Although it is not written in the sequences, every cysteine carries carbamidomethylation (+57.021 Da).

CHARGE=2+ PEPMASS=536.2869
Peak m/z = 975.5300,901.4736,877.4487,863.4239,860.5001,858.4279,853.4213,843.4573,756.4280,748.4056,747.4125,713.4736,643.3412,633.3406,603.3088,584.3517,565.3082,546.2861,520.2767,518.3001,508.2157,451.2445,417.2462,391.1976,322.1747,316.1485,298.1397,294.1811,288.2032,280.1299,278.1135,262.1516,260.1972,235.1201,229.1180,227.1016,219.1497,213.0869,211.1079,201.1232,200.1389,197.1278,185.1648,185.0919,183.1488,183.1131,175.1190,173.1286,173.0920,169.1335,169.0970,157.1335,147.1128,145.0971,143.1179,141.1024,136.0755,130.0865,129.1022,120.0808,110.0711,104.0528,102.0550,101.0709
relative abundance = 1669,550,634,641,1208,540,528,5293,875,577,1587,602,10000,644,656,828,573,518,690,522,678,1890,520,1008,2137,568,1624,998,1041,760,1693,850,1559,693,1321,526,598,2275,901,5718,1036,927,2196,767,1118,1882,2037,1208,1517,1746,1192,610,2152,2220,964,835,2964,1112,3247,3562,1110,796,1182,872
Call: EVSLPEELR - 99%
Molecular formula: C46H78N12O17
Calculated mass: 1070.5608 Da
Bond coverage: 7 of 8
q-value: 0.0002
Source protein: Aspartate carbamoyltransferase regulatory chain (pyrI, A0A139LID5)
Protein's organism: Bacteroides intestinalis
Precursor neutral mass: 1070.559 Da
Residues the ladder does not order: E1-V2
Peak identities:
175.1190,y1 +R
288.2032,y2 +L
417.2462,y3 +E
546.2861,y4 +E
643.3412,y5 +P
322.1747,y5 2+
756.4280,y6 +L
843.4573,y7 +S
229.1180,b2 +EV
316.1485,b3 +S
211.1079,b2-H2O
298.1397,b3-H2O
102.0550,a1
201.1232,a2

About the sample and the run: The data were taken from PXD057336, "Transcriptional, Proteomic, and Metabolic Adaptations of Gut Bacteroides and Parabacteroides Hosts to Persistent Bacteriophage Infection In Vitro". Enzyme: trypsin. The peptide ions were fragmented by HCD; the mass spectrometer was Orbitrap Exploris 480.